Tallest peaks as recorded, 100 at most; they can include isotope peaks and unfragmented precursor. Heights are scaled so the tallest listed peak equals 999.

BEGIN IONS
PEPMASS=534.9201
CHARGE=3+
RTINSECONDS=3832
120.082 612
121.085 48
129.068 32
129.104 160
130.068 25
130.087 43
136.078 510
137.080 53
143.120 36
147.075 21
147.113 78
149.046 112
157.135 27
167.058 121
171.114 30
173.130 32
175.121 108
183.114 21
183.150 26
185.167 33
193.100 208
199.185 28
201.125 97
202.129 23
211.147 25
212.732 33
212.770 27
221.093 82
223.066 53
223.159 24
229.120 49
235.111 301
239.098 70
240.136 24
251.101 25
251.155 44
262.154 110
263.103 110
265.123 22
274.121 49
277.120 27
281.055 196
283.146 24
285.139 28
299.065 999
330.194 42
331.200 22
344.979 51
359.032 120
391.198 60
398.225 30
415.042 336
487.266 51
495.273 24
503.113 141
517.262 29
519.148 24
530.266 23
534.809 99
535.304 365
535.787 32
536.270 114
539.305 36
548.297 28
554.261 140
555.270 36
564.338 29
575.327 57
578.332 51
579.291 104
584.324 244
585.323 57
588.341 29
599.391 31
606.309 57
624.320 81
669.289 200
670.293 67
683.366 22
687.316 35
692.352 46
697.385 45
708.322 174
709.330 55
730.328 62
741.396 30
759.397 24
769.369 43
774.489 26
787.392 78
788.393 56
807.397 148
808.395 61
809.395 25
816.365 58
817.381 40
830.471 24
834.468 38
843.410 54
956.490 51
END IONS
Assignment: HPLFEYFDYESR
Reliability: 99%
PTMs: none; Elemental formula: C76H99N17O22; Cleavages seen: 8 of 11; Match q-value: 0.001; Protein match: Vacuolar protein sorting-associated protein 35 (VPS35, Q96QK1); Protein positions: 422-433; Taxon: Homo sapiens
Fragment annotation: 120.08 -> Imm-F, 121.09 -> Imm-F isotope, 136.08 -> Imm-Y, 137.08 -> Imm-Y isotope, 175.12 -> y1, 262.15 -> y2, 330.19 -> b3-H2O, 331.20 -> b3-H2O isotope, 391.20 -> y3, 495.27 -> b4, 554.26 -> y4, 606.31 -> b5-H2O, 624.32 -> b5, 669.29 -> y5, 670.29 -> y5 isotope, 769.37 -> b6-H2O, 787.39 -> b6, 788.39 -> b6 isotope, 816.37 -> y6

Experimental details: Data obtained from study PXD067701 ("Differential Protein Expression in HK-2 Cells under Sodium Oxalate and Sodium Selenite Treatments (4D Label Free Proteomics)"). Source organism: Homo sapiens. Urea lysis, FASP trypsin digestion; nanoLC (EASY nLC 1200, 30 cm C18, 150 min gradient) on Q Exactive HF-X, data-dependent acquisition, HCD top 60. Conditions of this sample: strain: HK-2; material: cells; treatment: sodium oxalate. The peptides result from digestion with trypsin. Fragmented by HCD.